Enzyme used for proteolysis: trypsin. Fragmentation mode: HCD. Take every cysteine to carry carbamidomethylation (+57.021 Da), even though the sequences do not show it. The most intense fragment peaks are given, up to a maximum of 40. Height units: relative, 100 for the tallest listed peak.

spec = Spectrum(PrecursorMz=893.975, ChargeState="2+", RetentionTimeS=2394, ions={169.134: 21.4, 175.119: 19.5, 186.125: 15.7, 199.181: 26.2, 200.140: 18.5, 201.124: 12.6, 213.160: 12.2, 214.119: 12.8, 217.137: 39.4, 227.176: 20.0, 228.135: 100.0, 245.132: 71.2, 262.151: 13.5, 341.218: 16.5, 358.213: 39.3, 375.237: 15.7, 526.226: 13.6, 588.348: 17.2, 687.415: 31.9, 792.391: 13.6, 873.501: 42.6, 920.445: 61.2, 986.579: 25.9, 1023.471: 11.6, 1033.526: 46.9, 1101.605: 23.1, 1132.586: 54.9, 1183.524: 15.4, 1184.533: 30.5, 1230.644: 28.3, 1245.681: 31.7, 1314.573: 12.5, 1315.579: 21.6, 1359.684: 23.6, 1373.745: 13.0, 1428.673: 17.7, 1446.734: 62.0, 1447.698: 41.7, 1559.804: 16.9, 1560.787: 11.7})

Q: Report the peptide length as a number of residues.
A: Number of residues: 15.

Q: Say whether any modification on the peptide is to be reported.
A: No, nothing to report.

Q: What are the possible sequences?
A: INISEEDLWVNVISR (99%)

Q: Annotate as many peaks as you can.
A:
228.135 → b2
1446.734 → y12
873.501 → y7
358.213 → y3-NH3
687.415 → y6
1230.644 → y10
986.579 → y8
1359.684 → y11
1101.605 → y9
175.119 → y1
200.140 → a2
588.348 → y5
1559.804 → y13
341.218 → b3
186.125 → internal VN-CO
375.237 → y3
262.151 → y2
214.119 → internal VN
201.124 → internal IS
213.160 → internal VI
Probably co-isolated: TGDAAQIVIGAGINMAMR, charge 2, m/z 894.96; its peaks: y7 792.391, y9 920.445, y10 1033.526, y12 1245.681, y13 1373.745